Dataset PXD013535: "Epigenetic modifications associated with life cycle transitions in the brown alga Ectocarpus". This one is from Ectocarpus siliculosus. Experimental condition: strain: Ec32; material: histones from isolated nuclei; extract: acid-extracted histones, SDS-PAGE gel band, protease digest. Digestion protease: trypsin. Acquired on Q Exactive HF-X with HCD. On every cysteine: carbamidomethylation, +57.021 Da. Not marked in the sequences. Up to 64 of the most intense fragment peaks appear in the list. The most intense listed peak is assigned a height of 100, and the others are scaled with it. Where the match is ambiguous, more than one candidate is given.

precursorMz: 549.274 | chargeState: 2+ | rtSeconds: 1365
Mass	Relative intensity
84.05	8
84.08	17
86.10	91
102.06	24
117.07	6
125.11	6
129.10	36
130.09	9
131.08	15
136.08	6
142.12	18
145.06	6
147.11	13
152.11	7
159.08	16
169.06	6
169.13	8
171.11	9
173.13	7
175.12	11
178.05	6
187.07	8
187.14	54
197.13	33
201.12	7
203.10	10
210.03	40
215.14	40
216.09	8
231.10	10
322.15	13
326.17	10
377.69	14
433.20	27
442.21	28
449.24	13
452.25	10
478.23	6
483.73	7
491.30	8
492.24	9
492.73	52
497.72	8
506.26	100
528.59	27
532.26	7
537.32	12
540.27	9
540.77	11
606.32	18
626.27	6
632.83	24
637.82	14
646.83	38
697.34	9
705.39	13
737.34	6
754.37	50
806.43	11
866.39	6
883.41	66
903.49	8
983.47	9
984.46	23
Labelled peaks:
147.11  y1+ +K
537.32  y4+ +SFR
697.34  y5+ +C
754.37  y6+ +G
377.69  y6++
883.41  y7+ +E
442.21  y7++
984.46  y8+ +T
492.73  y8++
215.14  b2+ +LT
129.10  y1-H2O+
130.09  y1-NH3+
737.34  y6-NH3+
866.39  y7-NH3+
433.20  y7-H2O++
483.73  y8-H2O++
197.13  b2-H2O+
326.17  b3-H2O+
187.14  a2+
540.27  precursor-H2O++
159.08  int(EG-CO)
169.06  int(EG-H2O)
187.07  int(EG)
203.10  int(TE-CO)
231.10  int(TE)
84.05  imm E-H2O
84.08  imm K-NH3
86.10  imm L/I
102.06  imm E
540.77  precursor-H2O++ 13C
Likeliest peptide: LTEGCSFRK [very high, 99%]
PTMs: only the fixed ones
Calculated monoisotopic mass: 1096.5335 Da
Explained intensity: 58%
Bond coverage: 6 of 8
Protein: 40S ribosomal protein S27 (Esi_0027_0086, D7FUE0)
Residues: 71-79
Order taken from the database: S6-R8